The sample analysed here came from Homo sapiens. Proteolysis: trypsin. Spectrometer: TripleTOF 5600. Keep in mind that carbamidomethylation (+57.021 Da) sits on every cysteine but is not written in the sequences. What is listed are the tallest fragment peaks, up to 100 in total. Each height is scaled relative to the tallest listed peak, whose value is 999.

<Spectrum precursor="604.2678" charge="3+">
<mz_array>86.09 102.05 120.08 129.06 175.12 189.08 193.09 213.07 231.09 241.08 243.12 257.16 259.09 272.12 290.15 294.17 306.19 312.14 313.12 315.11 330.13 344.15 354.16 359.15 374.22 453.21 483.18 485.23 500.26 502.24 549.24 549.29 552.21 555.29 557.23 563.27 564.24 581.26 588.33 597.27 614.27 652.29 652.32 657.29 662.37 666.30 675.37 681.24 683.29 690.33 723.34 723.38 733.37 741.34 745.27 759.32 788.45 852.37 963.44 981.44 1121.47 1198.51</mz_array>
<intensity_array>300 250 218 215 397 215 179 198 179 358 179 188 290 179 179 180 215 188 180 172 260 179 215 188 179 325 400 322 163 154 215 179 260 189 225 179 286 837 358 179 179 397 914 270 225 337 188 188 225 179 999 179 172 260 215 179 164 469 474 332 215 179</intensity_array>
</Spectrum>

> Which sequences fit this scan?
EEAGGGISEEEAAQYDR
P(correct): 0.90

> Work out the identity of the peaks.
175.12 = y1, 290.15 = y2, 453.21 = y3, 581.26 = y4, 723.34 = y6, 852.37 = y7, 981.44 = y8, 741.34 = y14^2, 259.09 = b2, 330.13 = b3, 614.27 = b7, 564.24 = y4-NH3, 241.08 = b2-H2O, 483.18 = b6-H2O, 683.29 = b8-H2O, 86.09 = Imm-L/I